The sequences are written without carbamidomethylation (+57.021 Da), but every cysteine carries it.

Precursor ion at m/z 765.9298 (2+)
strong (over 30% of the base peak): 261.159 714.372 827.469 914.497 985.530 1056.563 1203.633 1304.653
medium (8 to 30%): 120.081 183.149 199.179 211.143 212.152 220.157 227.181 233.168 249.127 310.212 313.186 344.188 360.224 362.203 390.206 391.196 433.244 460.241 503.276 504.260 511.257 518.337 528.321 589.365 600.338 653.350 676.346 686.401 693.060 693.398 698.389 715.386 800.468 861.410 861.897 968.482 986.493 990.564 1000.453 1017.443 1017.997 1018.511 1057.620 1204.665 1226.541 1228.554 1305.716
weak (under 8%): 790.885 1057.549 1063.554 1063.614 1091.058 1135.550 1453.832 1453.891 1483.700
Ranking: {"LITFAASLPNIGEGK": "99%"}
Calculated mass: 1529.8453 Da
Precursor error: -0.2 ppm
Intensity explained: 43%
Cleavages seen: 8 of 14
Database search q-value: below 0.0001
Neutral mass: 1529.845 Da
Fragment matches:
ion	m/z
Imm-F	120.081
a2	199.179
b3-H2O	310.212
y4	390.206
int TFAA	391.196
int ITFA	433.244
y5	503.276
b5-H2O	528.321
b7-H2O	686.401
y7	714.372
y8	827.469
y9	914.497
y10	985.530
y11	1056.563
y12	1203.633

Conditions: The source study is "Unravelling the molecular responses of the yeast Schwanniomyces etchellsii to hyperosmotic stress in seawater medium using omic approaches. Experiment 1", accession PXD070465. Sample details: organism: Schwanniomyces etchellsii; strain: CECT 11406; material: yeast cells. Digestion enzyme: trypsin. Measured on TripleTOF 6600+.